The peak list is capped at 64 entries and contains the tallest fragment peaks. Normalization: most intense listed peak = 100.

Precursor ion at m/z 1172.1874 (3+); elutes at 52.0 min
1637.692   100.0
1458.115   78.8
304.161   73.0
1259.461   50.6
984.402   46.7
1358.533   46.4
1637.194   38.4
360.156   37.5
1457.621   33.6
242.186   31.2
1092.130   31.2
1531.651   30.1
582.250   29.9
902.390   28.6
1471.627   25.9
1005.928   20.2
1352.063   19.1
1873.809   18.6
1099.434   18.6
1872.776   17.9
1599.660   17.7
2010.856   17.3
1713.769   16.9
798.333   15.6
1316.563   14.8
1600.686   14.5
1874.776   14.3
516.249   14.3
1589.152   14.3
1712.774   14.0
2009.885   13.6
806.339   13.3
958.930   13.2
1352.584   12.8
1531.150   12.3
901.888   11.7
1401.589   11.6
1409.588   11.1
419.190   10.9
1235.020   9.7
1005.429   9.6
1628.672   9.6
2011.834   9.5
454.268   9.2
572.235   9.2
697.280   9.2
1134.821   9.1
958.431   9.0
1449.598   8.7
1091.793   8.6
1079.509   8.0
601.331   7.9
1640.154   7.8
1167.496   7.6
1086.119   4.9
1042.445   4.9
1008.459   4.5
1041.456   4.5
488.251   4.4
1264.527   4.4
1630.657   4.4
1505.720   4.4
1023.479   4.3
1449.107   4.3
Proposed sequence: LKPDFPDAYC[+57.0215]NLAHC[+57.0215]LQIVC[+57.0215]DWTDYDER, high
Molecular formula: C154H224N40O49S3 | Intensity explained: 76% | Source protein: UDP-N-acetylglucosamine--peptide N-acetylglucosaminyltransferase 110 kDa subunit (OGT, O15294) | Neutral mass: 3513.540 Da | Residues whose order the peaks leave open: L1-K2, P3-D4, P6-A13, E27-R28
Fragment assignments:
b2: 242.19
y2: 304.16
int. PDF: 360.16
y3: 419.19
b4: 454.27
int. KPDF: 488.25
int. PDFPD: 572.24
y4: 582.25
b5: 601.33
y5: 697.28
y6: 798.33
b15^2: 901.89
b16^2: 958.43
b16^2+i: 958.93
y7: 984.40
y15^2: 1005.43
y15^2+i: 1005.93
y26^3: 1091.79
y26^3+i: 1092.13
y8: 1099.43
y9: 1259.46
y10: 1358.53
y23-NH3^2: 1449.11
y23-NH3^2+i: 1449.60
y23^2: 1457.62
y23^2+i: 1458.12
y11: 1471.63
b13: 1505.72
y24^2: 1531.15
y24^2+i: 1531.65
y12: 1599.66
y26-NH3^2: 1628.67
y26^2: 1637.19
y26^2+i: 1637.69
y13: 1712.77
y13+i: 1713.77
y14: 1872.78
y15: 2009.89

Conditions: Sample species: Homo sapiens. Tandem mass spectra were obtained by HCD.